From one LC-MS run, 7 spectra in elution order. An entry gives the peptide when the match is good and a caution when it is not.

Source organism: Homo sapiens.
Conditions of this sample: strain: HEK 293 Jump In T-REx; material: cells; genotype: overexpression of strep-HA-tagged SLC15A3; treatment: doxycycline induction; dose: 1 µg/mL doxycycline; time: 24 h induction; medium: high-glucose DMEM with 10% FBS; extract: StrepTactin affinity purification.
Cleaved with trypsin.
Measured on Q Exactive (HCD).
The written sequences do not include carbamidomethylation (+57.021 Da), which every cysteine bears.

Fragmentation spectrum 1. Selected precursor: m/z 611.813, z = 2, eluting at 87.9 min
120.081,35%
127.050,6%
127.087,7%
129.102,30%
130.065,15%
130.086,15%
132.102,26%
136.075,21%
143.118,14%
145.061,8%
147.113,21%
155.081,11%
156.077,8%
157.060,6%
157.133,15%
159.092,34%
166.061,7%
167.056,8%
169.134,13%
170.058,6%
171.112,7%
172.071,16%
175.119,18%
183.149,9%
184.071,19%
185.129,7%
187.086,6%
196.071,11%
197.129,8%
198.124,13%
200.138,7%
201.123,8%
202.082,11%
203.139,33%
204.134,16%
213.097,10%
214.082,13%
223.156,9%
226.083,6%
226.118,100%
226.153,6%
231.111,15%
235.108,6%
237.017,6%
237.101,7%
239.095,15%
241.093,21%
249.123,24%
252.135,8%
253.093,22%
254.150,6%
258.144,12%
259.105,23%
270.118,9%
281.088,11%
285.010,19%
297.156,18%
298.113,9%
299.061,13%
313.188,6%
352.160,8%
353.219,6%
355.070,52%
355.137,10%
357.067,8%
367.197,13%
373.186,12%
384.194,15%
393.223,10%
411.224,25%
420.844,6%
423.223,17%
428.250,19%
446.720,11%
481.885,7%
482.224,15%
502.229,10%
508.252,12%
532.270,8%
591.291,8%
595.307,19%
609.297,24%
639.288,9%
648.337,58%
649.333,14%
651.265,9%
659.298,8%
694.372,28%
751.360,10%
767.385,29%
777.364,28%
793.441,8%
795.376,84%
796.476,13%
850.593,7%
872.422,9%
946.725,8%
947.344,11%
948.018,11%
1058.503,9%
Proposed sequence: QPASAKWYDR selected as M+1
Confidence: 45%
Could also be: n/a
Neutral mass: 1221.611 Da (M+1 peak)
Peak identities:
y1+: 175.119
y4+: 639.288
y5+: 767.385
b2+: 226.118
b3+: 297.156
a2+: 198.124
immonium Y: 136.075
immonium W: 159.092

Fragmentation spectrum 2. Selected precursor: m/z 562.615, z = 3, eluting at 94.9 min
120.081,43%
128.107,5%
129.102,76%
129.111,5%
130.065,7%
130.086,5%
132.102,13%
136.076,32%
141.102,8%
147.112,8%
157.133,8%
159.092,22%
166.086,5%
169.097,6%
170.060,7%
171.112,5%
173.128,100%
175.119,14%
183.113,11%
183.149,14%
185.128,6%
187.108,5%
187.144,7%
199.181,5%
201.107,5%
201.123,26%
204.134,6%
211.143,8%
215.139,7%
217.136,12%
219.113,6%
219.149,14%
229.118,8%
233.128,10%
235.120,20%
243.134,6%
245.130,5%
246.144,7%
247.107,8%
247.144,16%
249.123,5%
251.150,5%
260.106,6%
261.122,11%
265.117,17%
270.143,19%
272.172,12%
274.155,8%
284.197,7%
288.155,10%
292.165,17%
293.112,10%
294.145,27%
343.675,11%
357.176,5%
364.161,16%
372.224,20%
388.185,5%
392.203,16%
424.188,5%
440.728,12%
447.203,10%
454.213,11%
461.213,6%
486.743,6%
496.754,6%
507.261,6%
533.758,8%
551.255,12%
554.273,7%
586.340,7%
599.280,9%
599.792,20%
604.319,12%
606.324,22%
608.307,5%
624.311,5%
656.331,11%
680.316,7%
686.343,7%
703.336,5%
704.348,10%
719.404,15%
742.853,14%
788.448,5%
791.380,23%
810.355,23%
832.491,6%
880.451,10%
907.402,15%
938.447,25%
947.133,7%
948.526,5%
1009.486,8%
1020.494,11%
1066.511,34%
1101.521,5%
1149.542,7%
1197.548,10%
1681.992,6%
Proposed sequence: KYPYWPHQ(deam)PIENL
Confidence: 90%
Could also be: n/a
Mods: deamidation on Q8; Cleavages seen: 7 of 12; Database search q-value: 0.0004; Neutral mass: 1684.823 Da
Peak identities:
y1+: 132.102
y2+: 246.144
b2+: 292.165
b7++: 486.743
b8+: 1101.521
b8++: 551.255
b9++: 599.792
b10++: 656.331
y2-NH3+: 229.118
y3-H2O+: 357.176
b2-H2O+: 274.155
immonium Y: 136.076
immonium W: 159.092
Looks chimeric with: SISSLMGAFSGSCRPK (3+), giving y1+ 147.112, b2+ 201.123, b3+ 288.155, y6+ 704.348, y7+ 791.380, y8+ 938.447, y9+ 1009.486, y10+ 1066.511, y11+ 1197.548

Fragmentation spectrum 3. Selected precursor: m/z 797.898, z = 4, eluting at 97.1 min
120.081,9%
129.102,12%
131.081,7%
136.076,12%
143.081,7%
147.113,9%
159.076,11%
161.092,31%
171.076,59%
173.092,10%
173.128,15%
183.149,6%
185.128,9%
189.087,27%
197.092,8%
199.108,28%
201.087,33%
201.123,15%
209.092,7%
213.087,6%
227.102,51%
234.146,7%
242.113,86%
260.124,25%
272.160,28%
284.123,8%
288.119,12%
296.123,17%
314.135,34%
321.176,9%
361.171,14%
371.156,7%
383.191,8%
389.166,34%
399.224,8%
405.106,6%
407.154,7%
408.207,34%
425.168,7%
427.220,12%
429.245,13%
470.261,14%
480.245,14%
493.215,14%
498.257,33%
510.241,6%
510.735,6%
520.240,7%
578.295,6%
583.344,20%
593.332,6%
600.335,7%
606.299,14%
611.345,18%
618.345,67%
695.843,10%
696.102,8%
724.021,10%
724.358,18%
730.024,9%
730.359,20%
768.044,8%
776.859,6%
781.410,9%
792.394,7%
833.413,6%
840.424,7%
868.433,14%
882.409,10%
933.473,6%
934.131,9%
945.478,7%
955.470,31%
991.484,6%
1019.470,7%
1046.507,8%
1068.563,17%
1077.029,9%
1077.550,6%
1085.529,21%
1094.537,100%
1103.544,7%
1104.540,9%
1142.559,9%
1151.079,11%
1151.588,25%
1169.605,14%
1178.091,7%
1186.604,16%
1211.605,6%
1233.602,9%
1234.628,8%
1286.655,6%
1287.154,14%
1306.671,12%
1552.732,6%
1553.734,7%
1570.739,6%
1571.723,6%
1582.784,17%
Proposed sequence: TSAEPESLALPSNGHIFEHTLSSYPISSSK selected as M+2
Confidence: 99%
Could also be: n/a
Mods: none; Cleavages seen: 20 of 29; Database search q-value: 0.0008; Neutral mass: 3187.563 Da (M+2 peak)
Peak identities:
y1+: 147.113
y2+: 234.146
y3+: 321.176
y3++: 161.092
y4+: 408.207
y6+: 618.345
y7+: 781.410
y8+: 868.433
y9+: 955.470
y10+: 1068.563
y11+: 1169.605
y12+: 1306.671
y14+: 1582.784
y17++: 945.478
y20++: 1094.537
y20+++: 730.024
y21++: 1151.079
y22++: 1186.604
y24++: 1286.655
y26+++: 933.473
b2+: 189.087
b3+: 260.124
b4+: 389.166
y1-H2O+: 129.102
y6-H2O+: 600.335
y11-H2O+: 1151.588
y20-H2O++: 1085.529
y21-NH3++: 1142.559
y22-NH3++: 1178.091
y23-NH3++: 1234.628
b2-H2O+: 171.076
b3-H2O+: 242.113
b4-H2O+: 371.156
a4+: 361.171
int SA-CO: 131.081
int SA: 159.076
int AE-CO: 173.092
int SL-CO: 173.128
int LA: 185.128
int EP-CO: 199.108
int AE: 201.087
int SL: 201.123
int EP-H2O: 209.092
int EP: 227.102
int SLA: 272.160
int SAE: 288.119
int PES-H2O: 296.123
int PES: 314.135
int PESL: 427.220
int PSNGH: 493.215
int PESLA: 498.257
int PSNGHI: 606.299
immonium F: 120.081
immonium Y: 136.076
y20+++ M+1: 730.359
y24++ M+1: 1287.154

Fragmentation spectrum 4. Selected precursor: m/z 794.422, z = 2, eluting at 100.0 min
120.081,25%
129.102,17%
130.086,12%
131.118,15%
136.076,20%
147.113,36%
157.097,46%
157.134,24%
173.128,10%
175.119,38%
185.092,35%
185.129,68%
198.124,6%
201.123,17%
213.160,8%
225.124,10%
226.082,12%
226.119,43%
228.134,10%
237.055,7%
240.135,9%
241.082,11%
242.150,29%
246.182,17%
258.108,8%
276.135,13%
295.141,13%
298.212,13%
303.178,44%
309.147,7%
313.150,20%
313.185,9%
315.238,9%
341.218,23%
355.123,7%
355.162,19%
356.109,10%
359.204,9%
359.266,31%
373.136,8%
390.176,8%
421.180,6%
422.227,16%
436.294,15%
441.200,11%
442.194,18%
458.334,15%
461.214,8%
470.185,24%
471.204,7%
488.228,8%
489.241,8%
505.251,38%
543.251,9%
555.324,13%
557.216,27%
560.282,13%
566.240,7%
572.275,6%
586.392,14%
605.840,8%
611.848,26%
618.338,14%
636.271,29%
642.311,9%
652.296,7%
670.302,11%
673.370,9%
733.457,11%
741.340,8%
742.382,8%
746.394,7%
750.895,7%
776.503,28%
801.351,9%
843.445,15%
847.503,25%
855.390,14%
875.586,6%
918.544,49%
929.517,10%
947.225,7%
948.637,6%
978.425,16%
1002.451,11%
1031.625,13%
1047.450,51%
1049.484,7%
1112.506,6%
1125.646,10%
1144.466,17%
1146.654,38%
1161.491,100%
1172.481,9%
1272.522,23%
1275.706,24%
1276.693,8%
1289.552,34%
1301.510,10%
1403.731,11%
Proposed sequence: SPQEDIANFQVLVK
Confidence: 99%
Could also be: n/a
Mods: none; Cleavages seen: 12 of 13; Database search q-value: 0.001; Neutral mass: 1586.829 Da
Peak identities:
y1+: 147.113
y2+: 246.182
y3+: 359.266
y4+: 458.334
y5+: 586.392
y6+: 733.457
y7+: 847.503
y8+: 918.544
y9+: 1031.625
y10+: 1146.654
y11+: 1275.706
b2+: 185.092
b3+: 313.150
b4+: 442.194
b5+: 557.216
b6+: 670.302
b7+: 741.340
b8+: 855.390
b9+: 1002.451
y1-H2O+: 129.102
y1-NH3+: 130.086
b3-H2O+: 295.141
b6-H2O+: 652.296
b10-H2O+: 1112.506
a2+: 157.097
a6+: 642.311
int QVL: 341.218
int QED-H2O: 355.123
int PQE: 355.162
int QED: 373.136
int NFQ: 390.176
int ANFQ: 461.214
int PQED: 470.185
immonium F: 120.081

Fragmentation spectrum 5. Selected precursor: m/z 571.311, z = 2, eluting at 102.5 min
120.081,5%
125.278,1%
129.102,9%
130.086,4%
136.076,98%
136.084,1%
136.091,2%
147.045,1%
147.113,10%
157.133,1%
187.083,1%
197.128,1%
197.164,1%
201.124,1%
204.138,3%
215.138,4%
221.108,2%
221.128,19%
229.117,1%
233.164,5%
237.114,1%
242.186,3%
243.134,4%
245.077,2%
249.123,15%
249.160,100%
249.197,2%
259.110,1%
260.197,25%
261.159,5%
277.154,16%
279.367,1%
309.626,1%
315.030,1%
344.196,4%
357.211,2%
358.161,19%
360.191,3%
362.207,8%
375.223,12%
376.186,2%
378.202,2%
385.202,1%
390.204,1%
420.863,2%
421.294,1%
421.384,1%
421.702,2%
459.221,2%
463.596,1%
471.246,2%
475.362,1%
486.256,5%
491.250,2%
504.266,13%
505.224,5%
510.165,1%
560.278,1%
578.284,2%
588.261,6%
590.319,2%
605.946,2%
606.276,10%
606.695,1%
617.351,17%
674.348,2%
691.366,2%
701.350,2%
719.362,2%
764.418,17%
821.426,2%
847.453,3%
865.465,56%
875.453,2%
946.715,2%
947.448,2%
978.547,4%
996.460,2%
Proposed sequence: YITFLEDLK
Confidence: 99%
Could also be: n/a
Mods: none; Cleavages seen: 8 of 8; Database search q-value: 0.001; Neutral mass: 1140.607 Da
Peak identities:
y1+: 147.113
y2+: 260.197
y3+: 375.223
y4+: 504.266
y5+: 617.351
y6+: 764.418
y7+: 865.465
y8+: 978.547
b2+: 277.154
b3+: 378.202
y1-H2O+: 129.102
y1-NH3+: 130.086
y2-H2O+: 242.186
y3-H2O+: 357.211
y4-H2O+: 486.256
y7-H2O+: 847.453
b3-H2O+: 360.191
a2+: 249.160
int IT-H2O: 197.128
int DL-CO: 201.124
int IT: 215.138
int TF-CO: 221.128
int DL: 229.117
int FL-CO: 233.164
int LE: 243.134
int ED: 245.077
int TF: 249.123
int FL: 261.159
int ITF-H2O: 344.196
int LED: 358.161
int ITF: 362.207
int FLE: 390.204
int LEDL: 471.246
int TFLE: 491.250
immonium F: 120.081
immonium Y: 136.076

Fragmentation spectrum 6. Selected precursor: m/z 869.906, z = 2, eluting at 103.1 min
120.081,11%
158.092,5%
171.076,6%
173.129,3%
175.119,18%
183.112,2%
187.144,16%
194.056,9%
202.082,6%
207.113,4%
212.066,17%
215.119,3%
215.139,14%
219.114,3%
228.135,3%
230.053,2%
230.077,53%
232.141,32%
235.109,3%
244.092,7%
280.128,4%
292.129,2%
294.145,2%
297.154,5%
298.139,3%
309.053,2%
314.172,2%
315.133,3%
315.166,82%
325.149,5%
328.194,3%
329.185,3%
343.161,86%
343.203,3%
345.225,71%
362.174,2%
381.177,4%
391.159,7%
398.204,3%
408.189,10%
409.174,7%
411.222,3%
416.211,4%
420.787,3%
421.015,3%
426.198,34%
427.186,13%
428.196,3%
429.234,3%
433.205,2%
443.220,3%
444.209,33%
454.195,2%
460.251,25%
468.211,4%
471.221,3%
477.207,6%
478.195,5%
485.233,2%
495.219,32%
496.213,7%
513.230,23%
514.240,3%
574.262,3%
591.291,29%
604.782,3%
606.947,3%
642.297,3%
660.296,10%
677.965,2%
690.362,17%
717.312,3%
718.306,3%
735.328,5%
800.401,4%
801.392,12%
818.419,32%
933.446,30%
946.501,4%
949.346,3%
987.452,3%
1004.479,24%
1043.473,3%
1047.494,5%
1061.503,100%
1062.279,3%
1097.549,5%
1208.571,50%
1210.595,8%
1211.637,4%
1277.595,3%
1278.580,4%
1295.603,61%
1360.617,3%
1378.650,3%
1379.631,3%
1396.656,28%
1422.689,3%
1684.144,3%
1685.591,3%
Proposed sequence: (fo)-SNLTSFGADQVMDLGR
Confidence: 75%
Could also be: S(fo)NLTSFGADQVMDLGR 15%
Neutral mass: 1737.797 Da
Peak identities (first sequence):
y1+: 175.119
y2+: 232.141
y3+: 345.225
y4+: 460.251
y5+: 591.291
y6+: 690.362
y7+: 818.419
y8+: 933.446
y9+: 1004.479
y10+: 1061.503
y11+: 1208.571
y12+: 1295.603
y13+: 1396.656
b2+: 230.077
b3+: 343.161
b4+: 444.209
b7+: 735.328
y1-NH3+: 158.092
y3-NH3+: 328.194
y4-NH3+: 443.220
y5-NH3+: 574.262
y7-H2O+: 800.401
y7-NH3+: 801.392
y9-NH3+: 987.452
y12-H2O+: 1277.595
y12-NH3+: 1278.580
y13-H2O+: 1378.650
y13-NH3+: 1379.631
b2-H2O+: 212.066
b3-H2O+: 325.149
b4-H2O+: 426.198
b4-NH3+: 427.186
b5-H2O+: 513.230
b6-H2O+: 660.296
b7-NH3+: 718.306
a2+: 202.082
a3+: 315.166
a4+: 416.211
int LT-CO: 187.144
int SF-CO: 207.113
int LT: 215.139
int NL: 228.135
int SF: 235.109
int DQ: 244.092
int SFG: 292.129
int NLT: 329.185
int FGAD: 391.159
immonium F: 120.081

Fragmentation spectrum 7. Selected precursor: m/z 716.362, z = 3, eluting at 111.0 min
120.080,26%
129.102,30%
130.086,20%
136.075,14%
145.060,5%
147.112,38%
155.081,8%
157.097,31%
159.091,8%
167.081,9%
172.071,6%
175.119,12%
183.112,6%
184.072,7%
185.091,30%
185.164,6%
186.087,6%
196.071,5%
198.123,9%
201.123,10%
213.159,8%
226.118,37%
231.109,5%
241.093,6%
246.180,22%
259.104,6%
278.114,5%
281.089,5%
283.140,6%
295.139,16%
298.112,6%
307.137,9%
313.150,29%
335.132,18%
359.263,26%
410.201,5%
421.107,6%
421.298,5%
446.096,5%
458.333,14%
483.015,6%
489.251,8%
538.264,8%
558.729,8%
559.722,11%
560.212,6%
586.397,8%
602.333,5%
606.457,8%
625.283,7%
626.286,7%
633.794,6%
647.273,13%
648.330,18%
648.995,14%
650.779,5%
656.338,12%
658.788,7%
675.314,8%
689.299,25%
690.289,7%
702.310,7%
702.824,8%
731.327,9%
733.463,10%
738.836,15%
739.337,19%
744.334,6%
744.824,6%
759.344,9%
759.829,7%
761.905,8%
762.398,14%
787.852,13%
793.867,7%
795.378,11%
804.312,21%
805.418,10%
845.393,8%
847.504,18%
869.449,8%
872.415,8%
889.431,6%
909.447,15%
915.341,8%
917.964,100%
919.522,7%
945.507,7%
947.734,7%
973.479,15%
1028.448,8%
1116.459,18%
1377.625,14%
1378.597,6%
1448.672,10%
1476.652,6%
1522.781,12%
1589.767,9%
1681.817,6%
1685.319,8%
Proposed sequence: SPQPGASPQEDIANFQVLVK with a sodium ion in place of a proton (+21.982 Da) (unlocalised)
Confidence: 90%
Could also be: n/a
Neutral mass: 2146.064 Da
Peak identities:
y1+: 147.112
y2+: 246.180
y3+: 359.263
y4+: 458.333
y5+: 586.397
y6+: 733.463
y7+: 847.504
y13+: 1522.781
y13++: 761.905
y14++: 805.418
y16++: 869.449
y17++: 917.964
b2+: 185.091
b3+: 313.150
b4+: 410.201
b6+: 538.264
b7+: 625.283
b11+: 1116.459
y1-H2O+: 129.102
y1-NH3+: 130.086
y17-NH3++: 909.447
y18-NH3++: 973.479
b2-H2O+: 167.081
b3-H2O+: 295.139
a2+: 157.097
int PG: 155.081
int VL-CO: 185.164
int AN: 186.087
int PQ-CO: 198.123
int VL: 213.159
int PQ: 226.118
int QPG: 283.140
immonium F: 120.080